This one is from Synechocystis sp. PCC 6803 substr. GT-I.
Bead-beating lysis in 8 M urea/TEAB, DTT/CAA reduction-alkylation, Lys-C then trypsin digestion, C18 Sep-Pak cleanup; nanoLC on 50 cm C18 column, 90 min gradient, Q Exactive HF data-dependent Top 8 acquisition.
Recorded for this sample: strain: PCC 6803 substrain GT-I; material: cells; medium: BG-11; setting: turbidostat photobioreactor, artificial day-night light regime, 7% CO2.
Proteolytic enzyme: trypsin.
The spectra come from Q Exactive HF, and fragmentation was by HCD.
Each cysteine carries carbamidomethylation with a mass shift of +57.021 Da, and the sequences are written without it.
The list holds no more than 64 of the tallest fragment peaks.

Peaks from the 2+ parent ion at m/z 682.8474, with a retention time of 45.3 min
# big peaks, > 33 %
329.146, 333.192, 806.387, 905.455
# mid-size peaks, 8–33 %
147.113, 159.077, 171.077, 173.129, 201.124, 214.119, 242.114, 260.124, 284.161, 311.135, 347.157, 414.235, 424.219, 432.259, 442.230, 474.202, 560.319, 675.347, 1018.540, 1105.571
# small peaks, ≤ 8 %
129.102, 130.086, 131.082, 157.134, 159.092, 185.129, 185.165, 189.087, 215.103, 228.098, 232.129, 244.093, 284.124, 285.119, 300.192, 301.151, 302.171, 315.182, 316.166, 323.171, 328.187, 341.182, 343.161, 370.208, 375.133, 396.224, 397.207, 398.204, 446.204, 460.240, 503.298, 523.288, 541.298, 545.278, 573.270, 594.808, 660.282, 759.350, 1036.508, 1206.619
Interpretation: TGTSIVMDGAVWK [almost certain]
Elemental formula: C60H97N15O19S
Monoisotopic mass: 1363.6806 Da
Error: -0.2 ppm
Explained intensity: 76%
Source protein: Elongation factor P (efp, Q55119)
Location: 9-21
Species: Synechocystis sp.
Order not fixed by the main ion series: T1-G2
Fragment assignments:
ion	m/z
y1 +K	147.113
y2 +W	333.192
y3 +V	432.259
y4 +A	503.298
y5 +G	560.319
y6 +D	675.347
y7 +M	806.387
y8 +V	905.455
y9 +I	1018.540
y10 +S	1105.571
y11 +T	1206.619
b2 +TG	159.077
b3 +T	260.124
b4 +S	347.157
b5 +I	460.240
y1-H2O	129.102
y1-NH3	130.086
y2-H2O	315.182
y2-NH3	316.166
y11-H2O++	594.808
b3-H2O	242.114
b4-H2O	329.146
b5-H2O	442.230
b6-H2O	541.298
a2	131.082
a3	232.129
internal TS-H2O	171.077
internal SI-CO	173.129
internal TS	189.087
internal SI	201.124
internal DGA	244.093
internal TSI-H2O	284.161
internal SIV	300.192
internal TSI	302.171
internal DGAV	343.161
internal MDGA	375.133
immonium W	159.092